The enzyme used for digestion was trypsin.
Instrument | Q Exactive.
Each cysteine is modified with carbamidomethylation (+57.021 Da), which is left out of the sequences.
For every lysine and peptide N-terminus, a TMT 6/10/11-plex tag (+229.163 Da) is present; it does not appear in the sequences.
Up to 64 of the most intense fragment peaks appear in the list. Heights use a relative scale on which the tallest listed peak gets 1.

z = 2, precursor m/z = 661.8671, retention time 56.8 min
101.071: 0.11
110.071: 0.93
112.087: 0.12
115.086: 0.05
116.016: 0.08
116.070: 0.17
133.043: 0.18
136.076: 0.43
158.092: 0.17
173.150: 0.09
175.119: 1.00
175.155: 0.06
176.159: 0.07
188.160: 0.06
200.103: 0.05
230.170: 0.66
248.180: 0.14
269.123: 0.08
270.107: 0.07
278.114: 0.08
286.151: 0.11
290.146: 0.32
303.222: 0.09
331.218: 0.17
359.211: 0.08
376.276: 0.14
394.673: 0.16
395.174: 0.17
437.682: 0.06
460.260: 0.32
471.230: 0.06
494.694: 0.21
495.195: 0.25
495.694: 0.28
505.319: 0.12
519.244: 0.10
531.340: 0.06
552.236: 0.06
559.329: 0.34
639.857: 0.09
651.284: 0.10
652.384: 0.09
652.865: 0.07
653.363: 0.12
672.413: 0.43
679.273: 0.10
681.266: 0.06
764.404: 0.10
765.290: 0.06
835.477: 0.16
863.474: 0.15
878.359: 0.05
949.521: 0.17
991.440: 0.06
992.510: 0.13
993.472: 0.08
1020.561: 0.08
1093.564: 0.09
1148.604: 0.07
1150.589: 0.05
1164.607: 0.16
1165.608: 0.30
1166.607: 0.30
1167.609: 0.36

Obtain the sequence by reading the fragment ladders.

Precursor m/z 661.8671, charge 2+, neutral mass 1321.720 Da.

Reading the y ions from the C-terminus, with water plus a proton (19.018) as the start:
y1 175.119: +156.101 = R
y? 764.404: +589.285 = an unresolved gap
y? 863.474: +99.070 = V
y? 992.510: +129.036 = E
From the last y ion to the whole peptide (MH+): 330.22 = T with the terminal +229.16

b ladder (N-terminus first), start = proton (1.007):
b1 331.218: +330.211 = T with the terminal +229.16
b2 460.260: +129.042 = E
b3 559.329: +99.069 = V
b4 672.413: +113.084 = L/I
b5 835.477: +163.064 = Y
b6 949.521: +114.044 = N
b7 1020.561: +71.040 = A
Last b ion to whole peptide (MH+, less water): 284.16 = a gap, perhaps Q + R

The complement of y 175.119 lies 128.05 from b 1020.561: Q

The spectrum matches TEVLYNAQR, whose calculated mass is 1321.719 Da. These steps cannot tell L from I.

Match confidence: confident, 99%
Fragment ions:
101.07  immonium Q
112.09  immonium R-NH3
136.08  immonium Y
158.09  y1-NH3
175.12  y1
230.17  cleaved tag
286.15  y2-NH3
303.22  a1
331.22  b1
460.26  b2
471.23  y4-NH3
531.34  a3
559.33  b3
652.87  prec-H2O++
672.41  b4
764.40  y6
835.48  b5
863.47  y7
949.52  b6
992.51  y8
1020.56  b7